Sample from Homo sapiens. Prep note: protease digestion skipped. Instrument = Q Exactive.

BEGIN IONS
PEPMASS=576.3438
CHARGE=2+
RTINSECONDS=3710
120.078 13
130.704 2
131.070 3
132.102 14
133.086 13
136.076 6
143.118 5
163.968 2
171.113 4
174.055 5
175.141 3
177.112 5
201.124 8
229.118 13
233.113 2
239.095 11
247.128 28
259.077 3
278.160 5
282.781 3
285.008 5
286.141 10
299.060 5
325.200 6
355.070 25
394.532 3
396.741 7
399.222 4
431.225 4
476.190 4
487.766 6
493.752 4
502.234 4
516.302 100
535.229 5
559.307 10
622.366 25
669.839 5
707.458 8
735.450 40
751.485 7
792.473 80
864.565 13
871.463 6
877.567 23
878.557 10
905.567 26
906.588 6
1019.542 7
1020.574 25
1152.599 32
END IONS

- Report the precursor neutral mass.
  1150.673 Da, which is the difference m/z − 1.00728 multiplied by 2.

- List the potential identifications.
  APRPSLLGLDL, confident, 99%

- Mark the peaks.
  132.10 is y1 | 247.13 is y2 | 325.20 is b3 | 622.37 is b6 | 735.45 is b7 | 792.47 is b8 | 396.74 is b8++ | 905.57 is b9 | 1020.57 is b10 | 229.12 is y2-H2O | 399.22 is y4-H2O | 707.46 is a7 | 877.57 is a9 | 143.12 is internal LG-CO | 171.11 is internal LG | 201.12 is internal SL | 286.14 is internal GLD

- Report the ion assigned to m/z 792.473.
  Ion b8 is the peak at m/z 792.473: the first 8 residues (APRPSLLG), charge 1+.

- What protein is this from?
  Pre-mRNA-splicing factor ATP-dependent RNA helicase PRP16 (DHX38, Q92620), residues 43 to 53.